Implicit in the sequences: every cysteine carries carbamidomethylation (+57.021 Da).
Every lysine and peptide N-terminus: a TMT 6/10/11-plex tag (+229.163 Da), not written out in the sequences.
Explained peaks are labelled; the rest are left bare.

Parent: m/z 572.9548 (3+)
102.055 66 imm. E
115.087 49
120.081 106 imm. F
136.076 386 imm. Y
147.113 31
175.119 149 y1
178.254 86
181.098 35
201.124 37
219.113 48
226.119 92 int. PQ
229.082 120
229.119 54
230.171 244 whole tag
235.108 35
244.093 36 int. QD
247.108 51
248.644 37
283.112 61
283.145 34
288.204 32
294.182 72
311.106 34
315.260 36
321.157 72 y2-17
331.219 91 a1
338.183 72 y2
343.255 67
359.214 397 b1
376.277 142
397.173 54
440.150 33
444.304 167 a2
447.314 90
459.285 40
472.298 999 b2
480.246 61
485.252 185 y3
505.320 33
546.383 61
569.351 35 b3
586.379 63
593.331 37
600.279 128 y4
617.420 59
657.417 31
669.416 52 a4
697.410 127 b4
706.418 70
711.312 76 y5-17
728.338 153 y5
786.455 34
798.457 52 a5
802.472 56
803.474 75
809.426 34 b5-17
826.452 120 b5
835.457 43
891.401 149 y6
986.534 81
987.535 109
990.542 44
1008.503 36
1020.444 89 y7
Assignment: ELPQEYQDFYR
Confidence: near certain, 99%
Mods: only the fixed ones; Formula: C76[13C]4H114N17[15N]O24; Theoretical neutral mass: 1715.8358 Da; Precursor mass error: +3.9 ppm; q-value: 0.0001; Protein's organism: Desulfitobacterium hafniense; Order not shown by the fragments: none

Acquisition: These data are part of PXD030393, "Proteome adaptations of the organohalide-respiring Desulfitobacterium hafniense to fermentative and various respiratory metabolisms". The biological source of the sample is Desulfitobacterium hafniense DCB-2. Sample details: strain: DCB-2; material: cells; extract: OFF-Gel peptide fraction; fraction: 01. Digestion: trypsin. How were the spectra acquired? On Orbitrap Fusion Lumos, using HCD.